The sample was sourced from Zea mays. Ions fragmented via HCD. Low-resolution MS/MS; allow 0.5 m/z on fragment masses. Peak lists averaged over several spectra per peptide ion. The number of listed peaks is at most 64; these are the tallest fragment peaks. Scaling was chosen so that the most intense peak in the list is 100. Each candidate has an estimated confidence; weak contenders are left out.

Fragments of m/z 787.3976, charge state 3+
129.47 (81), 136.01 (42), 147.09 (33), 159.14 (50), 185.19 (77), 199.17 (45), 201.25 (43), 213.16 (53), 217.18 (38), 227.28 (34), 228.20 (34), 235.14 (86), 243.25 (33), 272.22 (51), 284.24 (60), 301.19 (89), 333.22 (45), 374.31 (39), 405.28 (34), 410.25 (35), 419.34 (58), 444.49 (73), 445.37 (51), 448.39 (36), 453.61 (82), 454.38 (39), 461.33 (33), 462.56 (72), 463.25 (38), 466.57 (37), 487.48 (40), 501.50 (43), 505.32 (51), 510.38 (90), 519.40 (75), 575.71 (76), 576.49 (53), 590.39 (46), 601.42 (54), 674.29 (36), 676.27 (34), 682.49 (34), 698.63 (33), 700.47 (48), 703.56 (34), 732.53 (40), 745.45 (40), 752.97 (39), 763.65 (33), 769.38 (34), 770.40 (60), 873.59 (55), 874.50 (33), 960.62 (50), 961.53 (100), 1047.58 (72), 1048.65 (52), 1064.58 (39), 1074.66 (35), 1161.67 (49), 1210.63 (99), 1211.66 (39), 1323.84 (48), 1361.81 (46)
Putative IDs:
* PHGHGDVHSLLYSSGLLEQWK: 0.99
Modified residues: none
Molecular formula: C107H158N30O31
Theoretical neutral mass: 2359.1709 Da
Order not fixed by the main ion series: P1-H2, G3-D6, V7-H8, S9-L10, G15-L17
Peaks accounted for: 147.09 = y1; 333.22 = y2; 461.33 = y3; 590.39 = y4; 873.59 = y7; 960.62 = y8; 1047.58 = y9; 1210.63 = y10; 1323.84 = y11; 235.14 = b2; 301.19 = b6²⁺; 419.34 = b8²⁺; 519.40 = b10²⁺; 575.71 = b11²⁺; 217.18 = b2-H2O; 136.01 = Y immonium; 159.14 = W immonium; 874.50 = y7 iso1; 1048.65 = y9 iso1; 1211.66 = y10 iso1